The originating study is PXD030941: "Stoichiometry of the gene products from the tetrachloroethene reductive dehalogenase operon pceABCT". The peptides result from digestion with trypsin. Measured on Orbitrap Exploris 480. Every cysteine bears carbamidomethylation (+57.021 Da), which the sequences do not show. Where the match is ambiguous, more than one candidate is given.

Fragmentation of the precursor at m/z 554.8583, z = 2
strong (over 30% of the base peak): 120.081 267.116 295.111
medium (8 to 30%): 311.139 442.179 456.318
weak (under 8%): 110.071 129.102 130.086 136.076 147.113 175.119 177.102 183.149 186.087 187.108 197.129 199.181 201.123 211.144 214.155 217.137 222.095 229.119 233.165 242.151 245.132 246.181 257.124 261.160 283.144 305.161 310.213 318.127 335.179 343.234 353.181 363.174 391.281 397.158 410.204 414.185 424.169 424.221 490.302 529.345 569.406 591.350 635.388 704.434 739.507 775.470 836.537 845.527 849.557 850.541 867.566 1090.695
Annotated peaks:
mz,ion
147.11,y1+
246.18,y2+
456.32,y4+
569.41,y5+
739.51,y7+
867.57,y8+
242.15,b2+
129.10,y1-H2O+
130.09,y1-NH3+
850.54,y8-NH3+
353.18,b3-NH3+
410.20,b4-NH3+
635.39,b6-H2O+
845.53,b8-H2O+
214.16,a2+
Potential peptides:
  QLQGLIPLVK | 90%
Intensity explained: 11%
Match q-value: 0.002
Order not shown by the fragments: Q1-L2, G4-L5, P7-L8